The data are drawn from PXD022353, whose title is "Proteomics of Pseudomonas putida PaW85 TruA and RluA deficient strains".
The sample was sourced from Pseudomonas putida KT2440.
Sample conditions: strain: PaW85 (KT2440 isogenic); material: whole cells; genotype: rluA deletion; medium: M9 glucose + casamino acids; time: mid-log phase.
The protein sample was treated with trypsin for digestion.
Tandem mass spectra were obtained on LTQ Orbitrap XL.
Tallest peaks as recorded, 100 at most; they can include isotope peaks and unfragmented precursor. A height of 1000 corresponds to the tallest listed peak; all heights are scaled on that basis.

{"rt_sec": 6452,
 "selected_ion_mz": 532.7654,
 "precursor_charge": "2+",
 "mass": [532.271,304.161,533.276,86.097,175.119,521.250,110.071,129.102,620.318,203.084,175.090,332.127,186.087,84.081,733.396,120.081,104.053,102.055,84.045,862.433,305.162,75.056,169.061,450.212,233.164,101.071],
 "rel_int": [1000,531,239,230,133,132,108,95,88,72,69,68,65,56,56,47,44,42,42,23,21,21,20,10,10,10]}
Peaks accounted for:
mz,ion
86.097,imm. L/I
175.119,y1
521.250,y5
620.318,y6
203.084,b2
175.090,a2
332.127,b3
733.396,y7
104.053,imm. M
102.055,imm. E
84.045,imm. E-H2O
862.433,y8
450.212,y4
Proposed sequence: MAELVAMSGR 99%
Modified residues: none
Calculated mass: 1063.5154 Da
Matched intensity: 31%
Organism: Pseudomonas putida
Neutral mass: 1063.516 Da
Order not fixed by the main ion series: M1-A2, M7-G9